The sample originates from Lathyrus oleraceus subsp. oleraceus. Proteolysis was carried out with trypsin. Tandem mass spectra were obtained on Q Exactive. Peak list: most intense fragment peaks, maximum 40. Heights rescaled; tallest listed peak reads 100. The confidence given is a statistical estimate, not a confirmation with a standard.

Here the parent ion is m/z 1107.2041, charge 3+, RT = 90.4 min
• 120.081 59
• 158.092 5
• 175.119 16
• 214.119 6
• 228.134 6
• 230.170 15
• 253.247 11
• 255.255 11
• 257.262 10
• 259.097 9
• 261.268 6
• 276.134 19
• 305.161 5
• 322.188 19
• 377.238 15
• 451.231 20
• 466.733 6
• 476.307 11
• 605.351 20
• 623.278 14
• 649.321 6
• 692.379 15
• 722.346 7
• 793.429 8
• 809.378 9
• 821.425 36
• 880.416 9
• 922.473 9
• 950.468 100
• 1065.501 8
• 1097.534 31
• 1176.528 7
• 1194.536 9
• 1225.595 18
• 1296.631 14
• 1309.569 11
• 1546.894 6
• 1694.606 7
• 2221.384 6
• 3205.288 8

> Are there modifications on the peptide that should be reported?
Yes. Modification list: a TMT 6/10/11-plex tag on the N-terminus.

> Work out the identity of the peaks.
{"175.119": "y1", "322.188": "y2", "451.231": "y3", "623.278": "y5", "722.346": "y6", "809.378": "y7", "880.416": "y8", "1065.501": "y10", "1194.536": "y11", "1309.569": "y12", "377.238": "b1", "476.307": "b2", "605.351": "b3", "692.379": "b4", "821.425": "b5", "950.468": "b6", "1097.534": "b7", "1225.595": "b8", "1296.631": "b9", "158.092": "y1-NH3", "305.161": "y2-NH3", "1176.528": "y11-H2O", "793.429": "a5", "922.473": "a6", "214.119": "int NV", "228.134": "int LN", "276.134": "int FQ", "120.081": "imm F", "230.170": "tag ion"}

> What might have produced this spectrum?
(tmt)-FVESEEFQALNVGFALDEGQASVGDEFR - high

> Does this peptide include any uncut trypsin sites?
None present.

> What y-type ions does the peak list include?
y1, y2, y3, y5, y6, y7, y8, y10, y11 and y12.

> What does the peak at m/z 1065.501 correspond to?
Identity of m/z 1065.501: y10 - the last 10 residues (GQASVGDEFR), charge 1+.

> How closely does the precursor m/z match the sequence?
Compared with the calculated m/z (1107.2034), the error amounts to +0.6 ppm.